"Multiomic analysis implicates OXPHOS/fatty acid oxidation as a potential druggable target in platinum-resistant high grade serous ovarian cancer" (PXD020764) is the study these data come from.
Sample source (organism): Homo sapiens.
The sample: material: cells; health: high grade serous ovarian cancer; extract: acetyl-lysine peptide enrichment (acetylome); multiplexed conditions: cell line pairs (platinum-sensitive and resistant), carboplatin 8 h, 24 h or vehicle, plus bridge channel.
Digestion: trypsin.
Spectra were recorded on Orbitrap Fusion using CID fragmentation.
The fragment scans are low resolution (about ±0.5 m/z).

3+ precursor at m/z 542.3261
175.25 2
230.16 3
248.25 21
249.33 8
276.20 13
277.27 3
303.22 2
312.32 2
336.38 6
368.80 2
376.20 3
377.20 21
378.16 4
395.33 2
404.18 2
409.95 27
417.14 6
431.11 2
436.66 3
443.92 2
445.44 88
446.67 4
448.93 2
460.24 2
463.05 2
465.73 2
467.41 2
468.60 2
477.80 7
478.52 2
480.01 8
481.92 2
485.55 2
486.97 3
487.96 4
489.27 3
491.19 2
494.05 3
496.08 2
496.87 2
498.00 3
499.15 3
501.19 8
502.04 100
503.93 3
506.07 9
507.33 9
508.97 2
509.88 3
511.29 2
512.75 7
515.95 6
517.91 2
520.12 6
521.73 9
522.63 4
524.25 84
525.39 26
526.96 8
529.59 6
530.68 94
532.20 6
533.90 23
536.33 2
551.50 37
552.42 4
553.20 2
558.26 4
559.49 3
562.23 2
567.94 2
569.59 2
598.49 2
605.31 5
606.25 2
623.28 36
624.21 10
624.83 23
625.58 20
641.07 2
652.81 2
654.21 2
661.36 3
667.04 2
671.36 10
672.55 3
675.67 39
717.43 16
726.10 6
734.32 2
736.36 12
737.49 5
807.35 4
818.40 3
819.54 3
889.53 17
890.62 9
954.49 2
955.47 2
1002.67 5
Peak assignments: 175.25 [y1], 276.20 [y2], 377.20 [y3], 378.16 [y3 isotope], 409.95 [b5++], 445.44 [b6++ or b2], 477.80 [y8++], 502.04 [b7++], 507.33 [y4-NH3], 524.25 [y4], 525.39 [y4 isotope], 551.50 [b8++], 558.26 [b3], 623.28 [y5], 624.21 [y5 isotope], 624.83 [b9++], 671.36 [b4], 672.55 [b4 isotope], 675.67 [b10++], 736.36 [y6], 737.49 [y6 isotope], 807.35 [y7], 818.40 [b5], 889.53 [b6], 890.62 [b6 isotope], 954.49 [y8], 1002.67 [b7]
Candidate: [TMT6plex]-SQLLFALVFTTR - 0.85 or [TMT6plex]-SQILFALVFTTR - 0.10
Formula: C74[13C]4H126N17[15N]O19
Precursor mass error: +0.8 ppm
Explained intensity: 60%
Backbone bonds with an ion: 9 of 11
Neutral mass: 1623.956 Da
Order not fixed by the main ion series: S1-L3